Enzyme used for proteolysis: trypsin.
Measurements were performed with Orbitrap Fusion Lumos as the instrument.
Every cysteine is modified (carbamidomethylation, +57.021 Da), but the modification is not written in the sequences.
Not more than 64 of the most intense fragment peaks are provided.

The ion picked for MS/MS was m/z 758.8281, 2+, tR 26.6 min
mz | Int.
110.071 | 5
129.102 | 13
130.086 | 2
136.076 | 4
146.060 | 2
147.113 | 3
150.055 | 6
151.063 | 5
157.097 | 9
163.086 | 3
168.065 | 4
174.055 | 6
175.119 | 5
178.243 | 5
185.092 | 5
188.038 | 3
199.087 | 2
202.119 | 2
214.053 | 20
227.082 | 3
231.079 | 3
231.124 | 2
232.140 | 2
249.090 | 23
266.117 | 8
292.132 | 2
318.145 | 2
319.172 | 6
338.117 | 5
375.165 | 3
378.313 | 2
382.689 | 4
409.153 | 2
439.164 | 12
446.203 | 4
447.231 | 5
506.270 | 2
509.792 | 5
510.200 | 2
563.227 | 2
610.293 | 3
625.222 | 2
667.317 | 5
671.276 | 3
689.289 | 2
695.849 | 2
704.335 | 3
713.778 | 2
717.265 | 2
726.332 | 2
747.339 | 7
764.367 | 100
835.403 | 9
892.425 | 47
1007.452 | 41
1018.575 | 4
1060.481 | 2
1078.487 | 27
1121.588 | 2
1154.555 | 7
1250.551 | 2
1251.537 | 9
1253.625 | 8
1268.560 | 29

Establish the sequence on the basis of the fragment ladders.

Precursor record: m/z 758.8281 | charge 2+ | neutral mass 1515.642 Da.

y ions in order from the C-terminus, measured from water plus a proton (19.018):
y1 175.119: +156.101 = R
y2 232.140: +57.021 = G
y3 319.172: +87.032 = S
y4 447.231: +128.059 = Q
y5 610.293: +163.062 = Y
y6 667.317: +57.024 = G
y7 764.367: +97.050 = P
y8 835.403: +71.036 = A
y9 892.425: +57.022 = G
y10 1007.452: +115.027 = D
y11 1078.487: +71.035 = A
y12 1268.560: +190.073 = W(+3.99)
Last y -> MH+ (whole peptide): 248.09 = maybe M(+15.99) + T; order not shown

b ladder from the N-terminus, baseline proton = 1.007:
b2 249.090: +248.083 = maybe M(+15.99) + T; order not shown
b3 439.164: +190.074 = W(+3.99)
b4 510.200: +71.036 = A
b5 625.222: +115.022 = D

These steps get as far as {248.083}W[Trp->Kynurenin]ADGAPGYQSGR, leaving the gaps open.

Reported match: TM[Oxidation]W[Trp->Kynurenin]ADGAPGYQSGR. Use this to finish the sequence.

The gap of 248.083 is TM[Oxidation], calculated 248.083.
Calculated mass 1515.641 Da; observed 1515.642 Da.

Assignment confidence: probable, 90%
Interpreted peaks:
m/z 136.08: Imm-Y
m/z 175.12: y_1
m/z 185.09: b_2-CH4SO
m/z 231.08: b_2-H2O
m/z 232.14: y_2
m/z 249.09: b_2
m/z 318.15: internal PGY
m/z 319.17: y_3
m/z 338.12: internal M[Oxidation]W[Trp->Kynurenin]
m/z 375.17: b_3-CH4SO
m/z 382.69: y_7++
m/z 409.15: internal M[Oxidation]W[Trp->Kynurenin]A
m/z 439.16: b_3
m/z 446.20: b_4-CH4SO
m/z 447.23: y_4
m/z 510.20: b_4
m/z 610.29: y_5
m/z 625.22: b_5
m/z 667.32: y_6
m/z 689.29: b_7-CH4SO
m/z 747.34: y_7-NH3
m/z 764.37: y_7
m/z 835.40: y_8
m/z 892.43: y_9
m/z 1007.45: y_10
m/z 1060.48: y_11-H2O
m/z 1078.49: y_11
m/z 1250.55: y_12-H2O
m/z 1251.54: y_12-NH3
m/z 1268.56: y_12